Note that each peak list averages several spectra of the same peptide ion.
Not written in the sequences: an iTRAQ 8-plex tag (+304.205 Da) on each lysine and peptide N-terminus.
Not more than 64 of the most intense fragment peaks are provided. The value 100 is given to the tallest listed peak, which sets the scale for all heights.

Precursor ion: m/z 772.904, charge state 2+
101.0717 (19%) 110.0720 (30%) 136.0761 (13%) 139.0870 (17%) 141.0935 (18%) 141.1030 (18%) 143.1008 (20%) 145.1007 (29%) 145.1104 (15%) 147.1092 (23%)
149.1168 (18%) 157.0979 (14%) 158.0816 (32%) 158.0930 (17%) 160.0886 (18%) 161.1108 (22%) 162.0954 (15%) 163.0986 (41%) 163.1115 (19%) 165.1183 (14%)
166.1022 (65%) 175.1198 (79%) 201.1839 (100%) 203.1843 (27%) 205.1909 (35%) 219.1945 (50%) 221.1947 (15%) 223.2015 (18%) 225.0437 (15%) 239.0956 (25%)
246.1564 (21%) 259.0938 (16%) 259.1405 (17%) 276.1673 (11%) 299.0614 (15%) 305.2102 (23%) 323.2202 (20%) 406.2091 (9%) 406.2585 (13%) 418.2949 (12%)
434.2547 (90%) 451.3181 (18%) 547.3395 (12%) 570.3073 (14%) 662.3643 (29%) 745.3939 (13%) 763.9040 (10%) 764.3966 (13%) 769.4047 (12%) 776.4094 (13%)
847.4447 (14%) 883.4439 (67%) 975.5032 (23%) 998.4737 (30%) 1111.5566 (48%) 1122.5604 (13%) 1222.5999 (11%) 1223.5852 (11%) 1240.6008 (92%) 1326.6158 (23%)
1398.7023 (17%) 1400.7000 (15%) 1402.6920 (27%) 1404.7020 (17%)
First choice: ELDNAQFFTR
Reliability: 0.99
PTMs: only the fixed ones
Intensity explained: 35%
Backbone bonds with an ion: 9 of 9
Source protein: Bifunctional glutamine synthetase adenylyltransferase/adenylyl-removing enzyme (glnE, P30870)
Residues: 192-201
Residues the ladder does not order: none
Annotated peaks:
101.0717 (19%)(imm Q) 110.0720 (30%)(unassigned) 136.0761 (13%)(unassigned) 139.0870 (17%)(unassigned) 141.0935 (18%)(unassigned) 141.1030 (18%)(unassigned) 143.1008 (20%)(unassigned) 145.1007 (29%)(unassigned) 145.1104 (15%)(unassigned) 147.1092 (23%)(unassigned)
149.1168 (18%)(unassigned) 157.0979 (14%)(unassigned) 158.0816 (32%)(unassigned) 158.0930 (17%)(y1-NH3) 160.0886 (18%)(unassigned) 161.1108 (22%)(unassigned) 162.0954 (15%)(unassigned) 163.0986 (41%)(unassigned) 163.1115 (19%)(unassigned) 165.1183 (14%)(unassigned)
166.1022 (65%)(unassigned) 175.1198 (79%)(y1) 201.1839 (100%)(unassigned) 203.1843 (27%)(unassigned) 205.1909 (35%)(unassigned) 219.1945 (50%)(unassigned) 221.1947 (15%)(unassigned) 223.2015 (18%)(unassigned) 225.0437 (15%)(unassigned) 239.0956 (25%)(unassigned)
246.1564 (21%)(unassigned) 259.0938 (16%)(unassigned) 259.1405 (17%)(y2-NH3) 276.1673 (11%)(y2) 299.0614 (15%)(unassigned) 305.2102 (23%)(tag ion) 323.2202 (20%)(unassigned) 406.2091 (9%)(y3-NH3) 406.2585 (13%)(a1) 418.2949 (12%)(unassigned)
434.2547 (90%)(b1) 451.3181 (18%)(unassigned) 547.3395 (12%)(b2) 570.3073 (14%)(y4) 662.3643 (29%)(b3) 745.3939 (13%)(unassigned) 763.9040 (10%)(prec-H2O 2+) 764.3966 (13%)(prec-NH3 2+) 769.4047 (12%)(y6) 776.4094 (13%)(b4)
847.4447 (14%)(b5) 883.4439 (67%)(y7) 975.5032 (23%)(b6) 998.4737 (30%)(y8) 1111.5566 (48%)(y9) 1122.5604 (13%)(b7) 1222.5999 (11%)(unassigned) 1223.5852 (11%)(unassigned) 1240.6008 (92%)(unassigned) 1326.6158 (23%)(unassigned)
1398.7023 (17%)(unassigned) 1400.7000 (15%)(unassigned) 1402.6920 (27%)(unassigned) 1404.7020 (17%)(unassigned)

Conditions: Taxonomy: Escherichia coli. The fragments were produced by HCD.